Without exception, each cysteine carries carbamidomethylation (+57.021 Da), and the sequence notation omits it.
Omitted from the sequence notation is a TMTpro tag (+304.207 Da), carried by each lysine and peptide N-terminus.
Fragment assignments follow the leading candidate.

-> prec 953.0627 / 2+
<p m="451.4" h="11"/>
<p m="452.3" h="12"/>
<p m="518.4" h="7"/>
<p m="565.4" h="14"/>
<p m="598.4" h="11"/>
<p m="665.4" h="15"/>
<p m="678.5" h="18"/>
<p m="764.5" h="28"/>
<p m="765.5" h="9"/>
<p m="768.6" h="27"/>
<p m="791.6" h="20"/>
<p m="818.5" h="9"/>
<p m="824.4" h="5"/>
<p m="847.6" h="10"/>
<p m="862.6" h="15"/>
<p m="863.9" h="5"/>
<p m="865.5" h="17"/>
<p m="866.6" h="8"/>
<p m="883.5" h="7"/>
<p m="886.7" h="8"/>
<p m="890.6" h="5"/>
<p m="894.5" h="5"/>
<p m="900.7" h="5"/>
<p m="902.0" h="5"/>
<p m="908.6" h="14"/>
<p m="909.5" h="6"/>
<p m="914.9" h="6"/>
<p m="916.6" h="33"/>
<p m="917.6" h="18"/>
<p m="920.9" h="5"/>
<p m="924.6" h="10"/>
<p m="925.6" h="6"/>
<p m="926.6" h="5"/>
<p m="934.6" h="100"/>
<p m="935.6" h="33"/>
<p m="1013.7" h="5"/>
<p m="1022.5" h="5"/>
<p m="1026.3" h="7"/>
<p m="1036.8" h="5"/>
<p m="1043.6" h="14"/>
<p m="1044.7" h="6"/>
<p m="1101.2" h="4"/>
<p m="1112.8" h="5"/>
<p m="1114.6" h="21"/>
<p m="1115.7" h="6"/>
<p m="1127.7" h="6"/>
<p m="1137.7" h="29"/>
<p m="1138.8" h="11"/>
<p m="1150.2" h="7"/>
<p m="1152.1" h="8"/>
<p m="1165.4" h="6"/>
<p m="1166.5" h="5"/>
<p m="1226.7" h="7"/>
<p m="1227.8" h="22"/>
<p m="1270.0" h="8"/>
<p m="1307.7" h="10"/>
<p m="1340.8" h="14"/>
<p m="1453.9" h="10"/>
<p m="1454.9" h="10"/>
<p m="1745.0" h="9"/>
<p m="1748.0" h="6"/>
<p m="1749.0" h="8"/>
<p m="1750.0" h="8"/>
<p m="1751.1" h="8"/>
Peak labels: b7 at 1137.7 | y4 at 768.6 | y8 at 1227.8 | y7 at 1114.6 | b4 at 791.6 | b3 at 678.5 | y5-H2O at 865.5 | b5 at 862.6 | y6 at 1043.6 | y9 at 1340.8 | b2 at 565.4 | b1 at 452.3 | y1 at 451.4 | y2 at 598.4 | b7 isotope at 1138.8 | y10 at 1453.9 | b10 at 1454.9 | b9 at 1307.7 | y5 at 883.5 | y6 isotope at 1044.7 | y7 isotope at 1115.7 | b6 at 1022.5
Candidates, best first:
- FILLACDGLFK, probability 99%
PTMs: only the fixed ones
Calculated monoisotopic mass: 1904.1091 Da
Error: +0.9 ppm
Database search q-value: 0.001
From protein: Integrin-linked kinase-associated serine/threonine phosphatase 2C (ILKAP, Q9H0C8)

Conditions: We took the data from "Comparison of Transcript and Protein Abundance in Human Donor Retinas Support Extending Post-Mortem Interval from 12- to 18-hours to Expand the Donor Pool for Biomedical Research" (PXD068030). Species of origin: Homo sapiens. Recorded for this sample: material: retina (macular punch inferior to fovea); mixed in multiplex: post-mortem interval 12 h and 18 h, 7 donors; fraction: high pH fraction 40% acetonitrile. Peptides were generated by digestion with trypsin. Fragmentation was carried out by CID, with Orbitrap Eclipse as the instrument. MS2 resolution: low (0.5 m/z tolerance).